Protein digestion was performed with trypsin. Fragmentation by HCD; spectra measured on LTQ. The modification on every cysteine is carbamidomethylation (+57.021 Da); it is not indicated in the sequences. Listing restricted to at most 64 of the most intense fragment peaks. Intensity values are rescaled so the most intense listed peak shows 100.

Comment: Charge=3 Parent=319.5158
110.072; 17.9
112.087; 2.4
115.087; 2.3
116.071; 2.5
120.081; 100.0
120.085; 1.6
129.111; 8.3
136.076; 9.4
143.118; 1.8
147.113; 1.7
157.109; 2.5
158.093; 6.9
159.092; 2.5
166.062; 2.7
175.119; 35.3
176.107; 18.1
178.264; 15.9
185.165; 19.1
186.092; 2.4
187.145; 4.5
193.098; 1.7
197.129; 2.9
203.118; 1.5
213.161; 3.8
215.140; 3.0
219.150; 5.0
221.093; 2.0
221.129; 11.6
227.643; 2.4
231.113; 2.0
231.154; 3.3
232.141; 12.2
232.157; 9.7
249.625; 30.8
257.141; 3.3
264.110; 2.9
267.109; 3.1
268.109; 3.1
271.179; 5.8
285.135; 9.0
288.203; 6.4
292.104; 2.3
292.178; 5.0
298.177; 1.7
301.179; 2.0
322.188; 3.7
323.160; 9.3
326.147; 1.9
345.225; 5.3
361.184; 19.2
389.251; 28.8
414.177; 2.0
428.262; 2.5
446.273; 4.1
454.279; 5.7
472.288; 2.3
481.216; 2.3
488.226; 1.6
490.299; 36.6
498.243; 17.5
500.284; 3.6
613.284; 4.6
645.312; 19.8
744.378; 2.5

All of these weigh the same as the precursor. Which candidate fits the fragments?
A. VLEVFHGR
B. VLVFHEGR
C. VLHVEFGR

(B)

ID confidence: almost certain
Explained peaks: 175.12 [y1] | 232.14 [y2] | 361.18 [y3] | 498.24 [y4] | 249.63 [y4(2+)] | 645.31 [y5] | 323.16 [y5(2+)] | 744.38 [y6] | 213.16 [b2] | 157.11 [y1-H2O] | 158.09 [y1-NH3] | 481.22 [y4-NH3] | 185.17 [a2] | 257.14 [internal-FH-CO] | 267.11 [internal-HE] | 285.14 [internal-FH] | 414.18 [internal-FHE] | 110.07 [H immonium] | 112.09 [R-NH3 immonium] | 120.08 [F immonium]